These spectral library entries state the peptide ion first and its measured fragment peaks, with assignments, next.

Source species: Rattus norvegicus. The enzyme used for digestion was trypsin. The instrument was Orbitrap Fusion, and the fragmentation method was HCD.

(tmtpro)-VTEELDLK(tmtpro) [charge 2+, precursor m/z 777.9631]
#1 m/z = 120.081 intensity = 61
#2 m/z = 136.076 intensity = 44
#3 m/z = 155.081 intensity = 44
#4 m/z = 156.077 intensity = 59
#5 m/z = 173.149 intensity = 67
#6 m/z = 173.499 intensity = 232
#7 m/z = 175.119 intensity = 67
#8 m/z = 211.144 intensity = 326
#9 m/z = 213.087 intensity = 57
#10 m/z = 226.119 intensity = 43
#11 m/z = 230.170 intensity = 523
#12 m/z = 232.177 intensity = 139
#13 m/z = 233.180 intensity = 197
#14 m/z = 235.119 intensity = 62
#15 m/z = 239.139 intensity = 187
#16 m/z = 253.129 intensity = 44
#17 m/z = 283.140 intensity = 241
#18 m/z = 305.214 intensity = 631 assignment = intact tag
#19 m/z = 323.225 intensity = 52
#20 m/z = 360.140 intensity = 52 assignment = internal-TEE
#21 m/z = 366.177 intensity = 73
#22 m/z = 376.288 intensity = 460 assignment = a1
#23 m/z = 384.188 intensity = 148
#24 m/z = 388.288 intensity = 156
#25 m/z = 404.283 intensity = 999 assignment = b1
#26 m/z = 410.248 intensity = 42
#27 m/z = 418.299 intensity = 41
#28 m/z = 451.320 intensity = 924 assignment = y1
#29 m/z = 505.330 intensity = 218 assignment = b2
#30 m/z = 522.357 intensity = 101
#31 m/z = 564.331 intensity = 53
#32 m/z = 564.404 intensity = 924 assignment = y2
#33 m/z = 588.250 intensity = 43
#34 m/z = 593.394 intensity = 126
#35 m/z = 602.340 intensity = 52
#36 m/z = 606.378 intensity = 73 assignment = a3
#37 m/z = 634.373 intensity = 316 assignment = b3
#38 m/z = 677.415 intensity = 57
#39 m/z = 679.431 intensity = 353 assignment = y3
#40 m/z = 735.420 intensity = 113 assignment = a4
#41 m/z = 763.415 intensity = 491 assignment = b4
#42 m/z = 768.960 intensity = 48 assignment = precursor-H2O++
#43 m/z = 792.515 intensity = 201 assignment = y4
#44 m/z = 819.489 intensity = 250
#45 m/z = 820.492 intensity = 338
#46 m/z = 848.505 intensity = 58 assignment = a5
#47 m/z = 876.499 intensity = 280 assignment = b5
#48 m/z = 920.538 intensity = 49
#49 m/z = 921.555 intensity = 192 assignment = y5
#50 m/z = 991.526 intensity = 889 assignment = b6
#51 m/z = 1050.600 intensity = 114 assignment = y6
#52 m/z = 1076.613 intensity = 52 assignment = a7
#53 m/z = 1104.610 intensity = 236 assignment = b7
#54 m/z = 1151.647 intensity = 278 assignment = y7
#55 m/z = 1203.672 intensity = 102
#56 m/z = 1250.715 intensity = 90
#57 m/z = 1325.760 intensity = 108
#58 m/z = 1379.785 intensity = 57
#59 m/z = 1380.785 intensity = 57
#60 m/z = 1382.789 intensity = 62
#61 m/z = 1393.786 intensity = 189
#62 m/z = 1394.786 intensity = 340
#63 m/z = 1397.795 intensity = 326
#64 m/z = 1398.800 intensity = 408
Confidence: very strong, 99%

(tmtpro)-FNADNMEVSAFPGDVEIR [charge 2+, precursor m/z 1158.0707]
#1 m/z = 136.076 intensity = 78
#2 m/z = 158.092 intensity = 82 assignment = y1-NH3
#3 m/z = 173.499 intensity = 755
#4 m/z = 175.119 intensity = 999 assignment = y1
#5 m/z = 179.170 intensity = 91
#6 m/z = 230.170 intensity = 316
#7 m/z = 232.177 intensity = 93
#8 m/z = 233.180 intensity = 174
#9 m/z = 270.108 intensity = 112 assignment = internal-PGD
#10 m/z = 271.176 intensity = 117 assignment = y2-NH3
#11 m/z = 288.203 intensity = 587 assignment = y2
#12 m/z = 305.215 intensity = 349 assignment = intact tag
#13 m/z = 322.241 intensity = 88
#14 m/z = 342.204 intensity = 70 assignment = internal-VEI
#15 m/z = 405.278 intensity = 236
#16 m/z = 406.262 intensity = 84
#17 m/z = 418.299 intensity = 74
#18 m/z = 424.288 intensity = 329 assignment = a1
#19 m/z = 433.273 intensity = 763
#20 m/z = 439.413 intensity = 71
#21 m/z = 451.320 intensity = 248
#22 m/z = 452.283 intensity = 304 assignment = b1
#23 m/z = 453.209 intensity = 471
#24 m/z = 498.220 intensity = 83 assignment = internal-PGDVE
#25 m/z = 504.346 intensity = 150
#26 m/z = 516.314 intensity = 887 assignment = y4
#27 m/z = 532.341 intensity = 200
#28 m/z = 566.325 intensity = 251 assignment = b2
#29 m/z = 568.235 intensity = 165
#30 m/z = 631.344 intensity = 80 assignment = y5
#31 m/z = 637.363 intensity = 181 assignment = b3
#32 m/z = 661.384 intensity = 440
#33 m/z = 664.393 intensity = 80
#34 m/z = 752.389 intensity = 407 assignment = b4
#35 m/z = 753.626 intensity = 84
#36 m/z = 766.441 intensity = 114
#37 m/z = 768.386 intensity = 89 assignment = y7-NH3
#38 m/z = 774.468 intensity = 259
#39 m/z = 781.315 intensity = 75
#40 m/z = 785.415 intensity = 474 assignment = y7
#41 m/z = 838.436 intensity = 75 assignment = a5
#42 m/z = 845.505 intensity = 210
#43 m/z = 866.430 intensity = 232 assignment = b5
#44 m/z = 875.051 intensity = 77
#45 m/z = 932.483 intensity = 203 assignment = y8
#46 m/z = 940.532 intensity = 83
#47 m/z = 958.595 intensity = 93
#48 m/z = 959.591 intensity = 158
#49 m/z = 997.476 intensity = 113 assignment = b6
#50 m/z = 1003.515 intensity = 93 assignment = y9
#51 m/z = 1054.441 intensity = 141
#52 m/z = 1055.443 intensity = 369
#53 m/z = 1090.550 intensity = 242 assignment = y10
#54 m/z = 1126.515 intensity = 164 assignment = b7
#55 m/z = 1149.556 intensity = 145 assignment = precursor-NH3++
#56 m/z = 1189.624 intensity = 139 assignment = y11
#57 m/z = 1225.582 intensity = 128 assignment = b8
#58 m/z = 1357.555 intensity = 121
#59 m/z = 1470.641 intensity = 157
#60 m/z = 1541.677 intensity = 117
#61 m/z = 1563.743 intensity = 259 assignment = y14
#62 m/z = 1654.749 intensity = 95
#63 m/z = 1847.894 intensity = 85
#64 m/z = 1882.872 intensity = 169
Confidence: very strong, 99%